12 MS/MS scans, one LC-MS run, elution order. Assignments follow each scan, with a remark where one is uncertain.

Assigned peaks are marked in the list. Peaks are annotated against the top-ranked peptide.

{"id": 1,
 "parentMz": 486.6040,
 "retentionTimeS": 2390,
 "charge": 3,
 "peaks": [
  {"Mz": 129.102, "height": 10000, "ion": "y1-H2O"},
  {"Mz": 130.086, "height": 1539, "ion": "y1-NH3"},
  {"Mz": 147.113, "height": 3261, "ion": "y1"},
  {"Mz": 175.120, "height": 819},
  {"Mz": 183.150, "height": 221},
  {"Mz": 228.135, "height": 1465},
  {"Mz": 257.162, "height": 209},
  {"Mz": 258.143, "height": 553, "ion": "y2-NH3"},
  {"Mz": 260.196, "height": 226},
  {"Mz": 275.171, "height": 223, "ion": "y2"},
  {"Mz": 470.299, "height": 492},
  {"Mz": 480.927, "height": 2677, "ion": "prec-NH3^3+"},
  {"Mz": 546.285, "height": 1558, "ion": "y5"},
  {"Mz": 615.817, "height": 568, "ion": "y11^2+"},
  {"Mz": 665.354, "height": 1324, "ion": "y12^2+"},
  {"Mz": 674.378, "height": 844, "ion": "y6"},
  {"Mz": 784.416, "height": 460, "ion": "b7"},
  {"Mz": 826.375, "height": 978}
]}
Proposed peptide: KVEQEAVKAAEQK
Confidence in the match: 99%
Molecular formula: C62H108N18O22; Share of listed intensity explained: 84%; Protein's organism: Pseudomonas putida; Order not fixed by the main ion series: E3-V7, A9-E11

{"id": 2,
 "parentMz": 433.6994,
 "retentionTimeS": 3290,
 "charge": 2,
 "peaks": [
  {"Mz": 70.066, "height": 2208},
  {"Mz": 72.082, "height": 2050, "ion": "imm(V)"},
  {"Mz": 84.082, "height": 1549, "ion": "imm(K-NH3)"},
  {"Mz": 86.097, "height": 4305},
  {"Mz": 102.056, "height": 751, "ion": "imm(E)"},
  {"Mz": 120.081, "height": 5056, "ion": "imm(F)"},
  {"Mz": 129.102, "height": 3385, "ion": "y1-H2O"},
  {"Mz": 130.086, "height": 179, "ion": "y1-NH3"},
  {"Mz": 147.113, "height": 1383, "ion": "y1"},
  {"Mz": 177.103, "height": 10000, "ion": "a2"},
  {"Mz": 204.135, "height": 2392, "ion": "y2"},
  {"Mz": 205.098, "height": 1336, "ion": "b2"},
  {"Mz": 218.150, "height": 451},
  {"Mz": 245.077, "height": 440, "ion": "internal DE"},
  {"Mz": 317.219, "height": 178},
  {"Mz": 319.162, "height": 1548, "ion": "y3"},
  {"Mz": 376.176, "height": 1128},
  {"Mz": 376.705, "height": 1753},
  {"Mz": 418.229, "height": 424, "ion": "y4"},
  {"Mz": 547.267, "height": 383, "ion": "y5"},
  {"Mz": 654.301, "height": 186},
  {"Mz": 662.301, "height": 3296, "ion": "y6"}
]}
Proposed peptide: GFDEVDGK
Confidence in the match: 99%
Molecular formula: C37H55N9O15; Share of listed intensity explained: 77%; Protein's organism: Pseudomonas putida; Order not fixed by the main ion series: G1-F2

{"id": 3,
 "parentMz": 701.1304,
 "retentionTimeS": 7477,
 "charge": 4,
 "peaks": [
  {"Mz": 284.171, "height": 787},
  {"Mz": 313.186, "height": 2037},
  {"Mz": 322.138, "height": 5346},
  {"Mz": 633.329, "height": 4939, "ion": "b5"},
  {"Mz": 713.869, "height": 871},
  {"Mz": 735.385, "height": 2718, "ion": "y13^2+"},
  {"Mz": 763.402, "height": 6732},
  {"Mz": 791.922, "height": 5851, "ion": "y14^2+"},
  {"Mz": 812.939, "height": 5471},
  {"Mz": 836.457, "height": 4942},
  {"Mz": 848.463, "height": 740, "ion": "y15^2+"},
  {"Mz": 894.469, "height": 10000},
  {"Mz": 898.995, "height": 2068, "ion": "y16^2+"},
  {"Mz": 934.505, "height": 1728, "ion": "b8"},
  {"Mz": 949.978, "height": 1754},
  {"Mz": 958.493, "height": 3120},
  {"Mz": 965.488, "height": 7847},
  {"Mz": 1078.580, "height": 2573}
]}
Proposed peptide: KVYNQSLTATLIETHGEAKTEQIVK
Confidence in the match: 90%
Molecular formula: C123H205N33O41; Share of listed intensity explained: 26%; Protein's organism: Pseudomonas putida; Order not fixed by the main ion series: K1-Q5, S6-T8, E13-K25

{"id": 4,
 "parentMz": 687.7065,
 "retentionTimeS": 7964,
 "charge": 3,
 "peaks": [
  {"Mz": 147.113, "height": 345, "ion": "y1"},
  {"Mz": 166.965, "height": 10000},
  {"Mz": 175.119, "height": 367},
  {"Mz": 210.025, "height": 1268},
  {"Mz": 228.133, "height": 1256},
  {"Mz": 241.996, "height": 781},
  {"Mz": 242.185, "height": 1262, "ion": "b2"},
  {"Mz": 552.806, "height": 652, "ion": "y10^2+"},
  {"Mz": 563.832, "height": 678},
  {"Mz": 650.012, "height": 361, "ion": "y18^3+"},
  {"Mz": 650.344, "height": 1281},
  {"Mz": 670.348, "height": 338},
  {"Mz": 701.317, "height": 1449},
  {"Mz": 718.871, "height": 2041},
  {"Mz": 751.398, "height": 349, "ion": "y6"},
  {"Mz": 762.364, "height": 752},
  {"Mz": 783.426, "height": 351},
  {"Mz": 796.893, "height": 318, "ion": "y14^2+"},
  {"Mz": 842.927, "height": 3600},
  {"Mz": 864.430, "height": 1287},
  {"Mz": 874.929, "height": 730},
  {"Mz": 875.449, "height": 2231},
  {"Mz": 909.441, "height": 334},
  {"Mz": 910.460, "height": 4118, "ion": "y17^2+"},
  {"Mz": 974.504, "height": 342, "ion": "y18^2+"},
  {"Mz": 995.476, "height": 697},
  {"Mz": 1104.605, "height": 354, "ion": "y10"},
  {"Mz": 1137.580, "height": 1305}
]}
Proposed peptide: LKAGVMLEDGPAKFTDIQK
Confidence in the match: 90%
Molecular formula: C92H153N23O28S; Share of listed intensity explained: 21%; Protein's organism: Pseudomonas putida; Order not fixed by the main ion series: A3-V5, M6-D9, G10-K13, F14-Q18

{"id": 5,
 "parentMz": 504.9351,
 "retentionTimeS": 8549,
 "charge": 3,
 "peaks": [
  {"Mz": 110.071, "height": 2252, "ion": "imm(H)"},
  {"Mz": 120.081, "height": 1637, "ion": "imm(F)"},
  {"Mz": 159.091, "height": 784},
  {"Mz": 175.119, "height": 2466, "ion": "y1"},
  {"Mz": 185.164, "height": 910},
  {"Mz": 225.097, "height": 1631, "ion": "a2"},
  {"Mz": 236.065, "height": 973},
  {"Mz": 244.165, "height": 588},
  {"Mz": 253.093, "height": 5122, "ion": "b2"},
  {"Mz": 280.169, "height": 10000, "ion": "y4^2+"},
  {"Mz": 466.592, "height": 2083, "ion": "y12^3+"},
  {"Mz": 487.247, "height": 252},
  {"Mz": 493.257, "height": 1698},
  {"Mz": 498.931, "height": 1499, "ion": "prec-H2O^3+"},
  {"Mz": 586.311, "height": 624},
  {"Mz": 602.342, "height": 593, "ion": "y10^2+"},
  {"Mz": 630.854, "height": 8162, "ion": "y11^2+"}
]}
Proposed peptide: DHGGVIFLDIRDR
Confidence in the match: 90%
Molecular formula: C66H105N21O20; Share of listed intensity explained: 86%; Protein's organism: Pseudomonas putida; Order not fixed by the main ion series: G4-D9, I10-D12

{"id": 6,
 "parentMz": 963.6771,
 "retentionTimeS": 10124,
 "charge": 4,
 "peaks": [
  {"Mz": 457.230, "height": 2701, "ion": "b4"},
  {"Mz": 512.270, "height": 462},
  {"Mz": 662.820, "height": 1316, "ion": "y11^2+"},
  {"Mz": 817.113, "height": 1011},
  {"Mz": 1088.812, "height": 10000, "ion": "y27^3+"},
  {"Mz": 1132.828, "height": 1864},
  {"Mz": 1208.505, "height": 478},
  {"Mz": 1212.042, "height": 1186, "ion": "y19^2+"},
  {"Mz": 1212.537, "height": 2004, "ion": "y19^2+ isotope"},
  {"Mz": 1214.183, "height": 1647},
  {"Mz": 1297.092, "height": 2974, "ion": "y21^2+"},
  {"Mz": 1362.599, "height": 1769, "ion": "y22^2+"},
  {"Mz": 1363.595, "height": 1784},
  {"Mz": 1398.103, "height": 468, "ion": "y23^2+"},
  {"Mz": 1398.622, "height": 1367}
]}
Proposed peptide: LVEDMPDEQAMGLYYHEEYVDMC(cam)RGPHVPNTR
Confidence in the match: 60%

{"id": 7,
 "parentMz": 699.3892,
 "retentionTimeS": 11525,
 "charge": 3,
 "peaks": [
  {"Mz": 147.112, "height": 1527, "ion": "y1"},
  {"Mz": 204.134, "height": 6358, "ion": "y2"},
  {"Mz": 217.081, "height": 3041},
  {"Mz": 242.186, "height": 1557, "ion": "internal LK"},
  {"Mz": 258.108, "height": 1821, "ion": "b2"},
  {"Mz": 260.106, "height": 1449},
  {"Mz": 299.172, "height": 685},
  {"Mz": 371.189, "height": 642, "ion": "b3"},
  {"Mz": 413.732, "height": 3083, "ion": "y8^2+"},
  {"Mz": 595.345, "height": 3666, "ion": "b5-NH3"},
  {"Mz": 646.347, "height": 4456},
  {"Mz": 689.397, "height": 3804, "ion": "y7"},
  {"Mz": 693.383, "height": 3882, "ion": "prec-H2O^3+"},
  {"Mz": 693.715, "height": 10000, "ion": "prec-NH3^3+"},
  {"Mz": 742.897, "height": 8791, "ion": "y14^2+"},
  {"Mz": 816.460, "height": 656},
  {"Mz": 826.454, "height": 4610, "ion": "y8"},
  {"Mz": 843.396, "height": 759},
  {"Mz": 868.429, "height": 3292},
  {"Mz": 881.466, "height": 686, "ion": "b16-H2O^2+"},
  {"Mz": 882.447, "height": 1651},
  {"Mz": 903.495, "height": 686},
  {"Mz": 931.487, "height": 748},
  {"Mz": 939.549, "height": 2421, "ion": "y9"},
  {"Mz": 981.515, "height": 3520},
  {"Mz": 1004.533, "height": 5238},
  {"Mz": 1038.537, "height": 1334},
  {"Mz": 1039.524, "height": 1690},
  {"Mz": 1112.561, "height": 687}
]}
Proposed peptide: QELKIPEGYVLHAMVAIGK
Confidence in the match: 90%
Molecular formula: C96H158N24O26S; Share of listed intensity explained: 64%; Protein's organism: Pseudomonas putida; Order not fixed by the main ion series: Q1-E2, K4-I5, P6-V10, A13-I17

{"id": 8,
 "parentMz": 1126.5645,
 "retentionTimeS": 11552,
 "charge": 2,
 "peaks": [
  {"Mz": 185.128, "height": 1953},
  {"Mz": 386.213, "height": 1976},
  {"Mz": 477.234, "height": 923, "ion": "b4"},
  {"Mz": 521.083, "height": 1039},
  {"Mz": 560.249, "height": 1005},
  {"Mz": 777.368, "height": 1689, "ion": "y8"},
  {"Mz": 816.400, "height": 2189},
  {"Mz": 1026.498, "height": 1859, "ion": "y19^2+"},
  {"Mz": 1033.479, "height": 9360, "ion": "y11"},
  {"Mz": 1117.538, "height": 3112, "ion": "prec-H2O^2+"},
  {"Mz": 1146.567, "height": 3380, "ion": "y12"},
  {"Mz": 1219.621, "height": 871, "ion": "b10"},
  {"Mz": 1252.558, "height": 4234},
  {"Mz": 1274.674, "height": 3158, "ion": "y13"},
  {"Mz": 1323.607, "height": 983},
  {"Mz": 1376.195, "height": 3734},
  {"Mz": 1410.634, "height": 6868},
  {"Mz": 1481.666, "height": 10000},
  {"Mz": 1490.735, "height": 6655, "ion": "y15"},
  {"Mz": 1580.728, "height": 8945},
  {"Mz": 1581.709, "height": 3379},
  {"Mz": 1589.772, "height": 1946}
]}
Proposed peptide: TVFEWVTDKLGAQGTVC(cam)AGGR
Confidence in the match: 90%
Molecular formula: C98H154N28O31S; Share of listed intensity explained: 39%; Protein's organism: Pseudomonas putida; Order not fixed by the main ion series: T1-V2, F3-E4, W5-V6, T7-D8, G11-Q13, G14-R21

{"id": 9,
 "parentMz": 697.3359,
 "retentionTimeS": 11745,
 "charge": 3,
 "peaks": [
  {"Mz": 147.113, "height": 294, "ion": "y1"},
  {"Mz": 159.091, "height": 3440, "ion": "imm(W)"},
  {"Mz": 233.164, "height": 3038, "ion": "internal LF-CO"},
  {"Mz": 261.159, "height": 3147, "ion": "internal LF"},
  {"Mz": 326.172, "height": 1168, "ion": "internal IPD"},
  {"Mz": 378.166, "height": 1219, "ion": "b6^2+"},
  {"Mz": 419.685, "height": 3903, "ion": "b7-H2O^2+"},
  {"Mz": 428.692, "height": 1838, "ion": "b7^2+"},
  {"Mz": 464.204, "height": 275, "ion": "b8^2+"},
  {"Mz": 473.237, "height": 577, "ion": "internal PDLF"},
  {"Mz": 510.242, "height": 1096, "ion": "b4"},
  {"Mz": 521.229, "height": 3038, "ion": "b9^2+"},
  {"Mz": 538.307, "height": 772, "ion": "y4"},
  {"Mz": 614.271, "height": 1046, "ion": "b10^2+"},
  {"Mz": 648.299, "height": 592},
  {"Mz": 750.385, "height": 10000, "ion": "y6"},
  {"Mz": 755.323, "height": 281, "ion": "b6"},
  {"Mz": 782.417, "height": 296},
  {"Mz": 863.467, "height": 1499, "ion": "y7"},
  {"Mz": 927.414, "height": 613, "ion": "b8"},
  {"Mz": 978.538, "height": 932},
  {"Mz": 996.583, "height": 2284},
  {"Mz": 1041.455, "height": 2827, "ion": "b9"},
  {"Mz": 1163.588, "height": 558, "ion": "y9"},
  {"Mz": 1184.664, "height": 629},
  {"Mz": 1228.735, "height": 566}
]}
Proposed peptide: RTHDMNTANWIPDLFMK
Confidence in the match: 99%
Molecular formula: C92H140N26O26S2; Share of listed intensity explained: 88%; Protein's organism: Pseudomonas putida; Order not fixed by the main ion series: R1-D4, M5-N6, P12-D13, L14-M16

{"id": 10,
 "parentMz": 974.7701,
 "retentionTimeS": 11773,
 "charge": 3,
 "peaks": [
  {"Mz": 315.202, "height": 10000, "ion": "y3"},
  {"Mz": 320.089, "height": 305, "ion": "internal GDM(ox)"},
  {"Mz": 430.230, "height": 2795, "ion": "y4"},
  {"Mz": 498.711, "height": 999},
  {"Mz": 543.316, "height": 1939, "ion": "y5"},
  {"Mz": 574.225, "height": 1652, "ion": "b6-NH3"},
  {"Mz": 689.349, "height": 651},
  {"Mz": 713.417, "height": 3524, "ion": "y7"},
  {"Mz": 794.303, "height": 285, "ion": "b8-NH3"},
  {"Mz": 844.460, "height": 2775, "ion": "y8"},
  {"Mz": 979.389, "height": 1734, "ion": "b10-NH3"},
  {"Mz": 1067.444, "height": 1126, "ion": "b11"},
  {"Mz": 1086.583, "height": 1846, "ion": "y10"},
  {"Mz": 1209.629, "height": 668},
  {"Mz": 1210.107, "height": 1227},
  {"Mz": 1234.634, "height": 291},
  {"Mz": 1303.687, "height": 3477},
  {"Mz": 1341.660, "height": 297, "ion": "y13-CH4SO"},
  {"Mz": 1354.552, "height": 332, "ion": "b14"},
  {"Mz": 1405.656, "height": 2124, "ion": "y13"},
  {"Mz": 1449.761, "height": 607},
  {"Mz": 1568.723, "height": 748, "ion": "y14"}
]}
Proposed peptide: QGSGNFGYNAATGEYGDM(ox)IEMGILDPAK
Confidence in the match: 90%
Molecular formula: C125H188N32O45S2; Share of listed intensity explained: 80%; Protein's organism: Pseudomonas putida; Order not fixed by the main ion series: Q1-A11, T12-E14, G16-M18, I19-E20, G22-I23, P26-K28

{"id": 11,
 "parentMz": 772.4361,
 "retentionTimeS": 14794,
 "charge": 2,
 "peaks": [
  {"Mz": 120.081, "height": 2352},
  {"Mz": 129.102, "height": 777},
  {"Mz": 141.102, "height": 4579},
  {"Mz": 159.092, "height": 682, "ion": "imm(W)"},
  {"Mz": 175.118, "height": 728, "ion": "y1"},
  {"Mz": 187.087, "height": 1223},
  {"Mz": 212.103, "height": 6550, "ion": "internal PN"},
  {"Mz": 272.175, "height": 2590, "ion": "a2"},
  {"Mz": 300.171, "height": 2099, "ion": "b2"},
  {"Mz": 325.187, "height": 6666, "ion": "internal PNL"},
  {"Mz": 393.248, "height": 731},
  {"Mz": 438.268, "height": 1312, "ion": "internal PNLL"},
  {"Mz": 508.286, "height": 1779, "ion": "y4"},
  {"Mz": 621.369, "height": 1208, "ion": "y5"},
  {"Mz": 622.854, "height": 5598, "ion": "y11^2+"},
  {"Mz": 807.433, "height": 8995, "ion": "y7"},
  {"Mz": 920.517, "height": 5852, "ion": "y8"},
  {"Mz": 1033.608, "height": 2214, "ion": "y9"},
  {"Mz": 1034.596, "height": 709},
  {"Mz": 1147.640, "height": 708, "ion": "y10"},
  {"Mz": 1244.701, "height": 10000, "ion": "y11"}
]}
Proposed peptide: LWPNLLGEIGIYR
Confidence in the match: 99%
Molecular formula: C74H114N18O18; Share of listed intensity explained: 85%; Protein's organism: Pseudomonas putida; Order not fixed by the main ion series: L1-W2, G7-E8, G10-Y12

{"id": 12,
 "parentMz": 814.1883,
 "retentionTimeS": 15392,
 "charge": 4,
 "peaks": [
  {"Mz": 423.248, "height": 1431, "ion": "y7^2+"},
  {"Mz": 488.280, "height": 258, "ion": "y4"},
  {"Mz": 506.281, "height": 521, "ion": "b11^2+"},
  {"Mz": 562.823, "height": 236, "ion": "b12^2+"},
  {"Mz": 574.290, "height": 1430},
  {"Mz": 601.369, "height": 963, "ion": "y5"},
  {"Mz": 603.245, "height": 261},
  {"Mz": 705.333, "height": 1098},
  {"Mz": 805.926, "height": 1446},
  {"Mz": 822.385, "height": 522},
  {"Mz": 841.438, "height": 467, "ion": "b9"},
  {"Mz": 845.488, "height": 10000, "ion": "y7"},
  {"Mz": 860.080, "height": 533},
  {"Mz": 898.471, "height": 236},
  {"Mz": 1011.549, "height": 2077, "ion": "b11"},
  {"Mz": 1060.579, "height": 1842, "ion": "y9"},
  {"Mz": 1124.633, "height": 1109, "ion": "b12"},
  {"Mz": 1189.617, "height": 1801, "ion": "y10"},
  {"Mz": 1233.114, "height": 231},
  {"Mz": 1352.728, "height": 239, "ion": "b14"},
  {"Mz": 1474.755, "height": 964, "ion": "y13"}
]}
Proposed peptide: IIKGAGDADVALVEIGGTVGDIESQPFLEAIR
Confidence in the match: 90%
Molecular formula: C144H237N37O48; Share of listed intensity explained: 79%; Protein's organism: Pseudomonas putida; Order not fixed by the main ion series: I1-D9, V10-A11, V13-E14, I15-V19, G20-I22, S24-Q25, P26-F27, E29-R32

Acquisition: The sample comes from Pseudomonas putida KT2440. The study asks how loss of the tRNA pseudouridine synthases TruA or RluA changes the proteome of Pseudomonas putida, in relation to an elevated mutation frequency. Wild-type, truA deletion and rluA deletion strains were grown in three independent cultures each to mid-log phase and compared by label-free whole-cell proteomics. Recorded for this sample: strain: PaW85 (KT2440 isogenic); material: whole cells; genotype: rluA deletion; medium: M9 glucose + casamino acids; time: mid-log phase. The digesting enzyme was trypsin. The mass spectrometer was LTQ Orbitrap XL.